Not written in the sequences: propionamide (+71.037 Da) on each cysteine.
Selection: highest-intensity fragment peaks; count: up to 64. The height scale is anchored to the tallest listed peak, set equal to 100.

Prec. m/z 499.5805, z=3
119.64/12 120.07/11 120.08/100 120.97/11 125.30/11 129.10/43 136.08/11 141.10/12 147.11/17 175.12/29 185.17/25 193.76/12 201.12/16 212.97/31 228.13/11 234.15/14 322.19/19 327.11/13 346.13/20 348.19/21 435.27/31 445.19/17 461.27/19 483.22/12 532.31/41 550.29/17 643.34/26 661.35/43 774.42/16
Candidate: VTDEMFLEALNSK
Match confidence: 0.99
Modifications: none; Theoretical neutral mass: 1495.7228 Da; Mass error: -2.1 ppm; Intensity explained: 61%; Backbone bonds with an ion: 9 of 12; Species: Bos taurus; Measured neutral mass: 1495.720 Da
Explained peaks:
119.64/12(n/a) 120.07/11(n/a) 120.08/100(imm(F)) 120.97/11(n/a) 125.30/11(n/a) 129.10/43(y1-H2O) 136.08/11(n/a) 141.10/12(n/a) 147.11/17(y1) 175.12/29(n/a) 185.17/25(n/a) 193.76/12(n/a) 201.12/16(b2) 212.97/31(n/a) 228.13/11(int. LN) 234.15/14(y2) 322.19/19(n/a) 327.11/13(n/a) 346.13/20(int. TDE) 348.19/21(y3) 435.27/31(n/a) 445.19/17(b4) 461.27/19(y4) 483.22/12(n/a) 532.31/41(y5) 550.29/17(n/a) 643.34/26(y6-H2O) 661.35/43(y6) 774.42/16(y7)

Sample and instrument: Sampled organism(s): Bos taurus. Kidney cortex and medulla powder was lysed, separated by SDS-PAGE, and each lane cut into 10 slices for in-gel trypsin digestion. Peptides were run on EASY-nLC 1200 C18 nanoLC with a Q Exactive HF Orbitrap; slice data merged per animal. Protease used: trypsin. MS used: Q Exactive HF.